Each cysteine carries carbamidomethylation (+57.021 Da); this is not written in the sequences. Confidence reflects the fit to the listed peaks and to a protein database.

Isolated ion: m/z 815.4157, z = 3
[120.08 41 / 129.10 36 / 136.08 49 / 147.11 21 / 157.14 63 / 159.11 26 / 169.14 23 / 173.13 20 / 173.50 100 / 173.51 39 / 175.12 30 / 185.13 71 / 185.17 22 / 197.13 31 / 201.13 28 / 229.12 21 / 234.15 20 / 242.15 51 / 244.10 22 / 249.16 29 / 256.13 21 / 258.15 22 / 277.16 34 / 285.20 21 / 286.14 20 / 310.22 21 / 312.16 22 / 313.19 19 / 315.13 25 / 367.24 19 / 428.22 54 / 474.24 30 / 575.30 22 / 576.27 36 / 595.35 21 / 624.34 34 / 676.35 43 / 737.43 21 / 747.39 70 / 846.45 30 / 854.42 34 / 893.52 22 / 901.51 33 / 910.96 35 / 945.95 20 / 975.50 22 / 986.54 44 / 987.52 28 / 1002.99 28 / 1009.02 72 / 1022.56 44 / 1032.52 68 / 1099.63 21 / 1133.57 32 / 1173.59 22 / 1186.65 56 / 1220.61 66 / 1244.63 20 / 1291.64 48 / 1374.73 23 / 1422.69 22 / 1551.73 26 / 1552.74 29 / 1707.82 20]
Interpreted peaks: y1 at 147.11 | y2 at 234.15 | y5 at 575.30 | y6 at 676.35 | y7 at 747.39 | y8 at 846.45 | y9 at 975.50 | y10 at 1032.52 | y11 at 1133.57 | y12 at 1220.61 | y13 at 1291.64 | y14 at 1422.69 | y15 at 1551.73 | y17 at 1707.82 | y17++ at 854.42 | y18++ at 910.96 | y20++ at 1009.02 | b2 at 185.13 | b3 at 242.15 | b4 at 313.19 | b5 at 428.22 | b7 at 624.34 | b8 at 737.43 | b10 at 893.52 | b11 at 1022.56 | y1-H2O at 129.10 | a2 at 157.14 | a4 at 285.20 | PV-CO internal at 169.14 | PV internal at 197.13 | VE-CO internal at 201.13 | VE internal at 229.12 | GAD internal at 244.10 | GVE internal at 286.14 | PVL internal at 310.22 | DPV internal at 312.16 | AGAD internal at 315.13 | PVLG internal at 367.24 | PVLGVE internal at 595.35 | imm F at 120.08 | y15 13C at 1552.74
Peptide: LAGADPVLGVEMASTGEVATFGHSK
Conf.: high, 99%
Mods: none | Monoisotopic mass: 2443.2053 Da | Mass error: +8.2 ppm | Matched intensity: 65% | Bond coverage: 19 of 24 | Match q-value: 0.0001 | Protein's organism: Saccharomyces cerevisiae | Stretches of unproven order: L1-A2, P6-V7, G9-V10, F21-H23

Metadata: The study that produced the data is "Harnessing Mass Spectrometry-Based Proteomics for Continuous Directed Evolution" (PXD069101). Sampled organism(s): Saccharomyces cerevisiae. Yeast OrthoRep populations carrying the Arabidopsis methionine synthases AtMS1 or AtMS2 were continuously evolved under rising selenomethionine in methionine-free medium. Label-free untargeted proteomics compared evolved with unevolved (starter) populations of each enzyme to assess target enzyme abundance and host methionine metabolic adaptation. Experimental condition: method: nano C18 LC, Orbitrap Fusion DDA, label-free. Digestion: trypsin. Fragmented by HCD.